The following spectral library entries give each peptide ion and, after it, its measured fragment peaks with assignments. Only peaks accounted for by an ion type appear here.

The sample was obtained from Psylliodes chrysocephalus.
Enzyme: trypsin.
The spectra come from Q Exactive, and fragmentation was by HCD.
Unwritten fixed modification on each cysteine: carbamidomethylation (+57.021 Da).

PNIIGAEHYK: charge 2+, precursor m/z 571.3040
84.08;3 <immonium K-NH3>
86.10;8 <immonium L/I>
110.07;6 <immonium H>
129.10;5 <y1-H2O>
130.09;1 <y1-NH3>
136.08;4 <immonium Y>
147.11;4 <y1>
184.11;9 <a2>
195.08;2 <b2-NH3>
200.14;5 <internal NI-CO>
212.10;100 <b2>
228.13;4 <internal NI>
297.19;4 <a3>
301.13;3 <internal HY>
310.18;7 <y2>
325.19;45 <b3>
395.17;5 <internal GAEH>
409.21;1 <y7^2>
410.28;3 <a4>
416.72;4 <b8^2>
438.27;3 <b4>
447.23;10 <y3>
562.79;2 <parent-NH3^2>
576.28;3 <y4>
647.32;5 <y5>
695.37;1 <b7>
704.34;45 <y6>
817.42;39 <y7>
832.43;4 <b8>
930.50;17 <y8>
1044.55;12 <y9>
Probability correct: 99%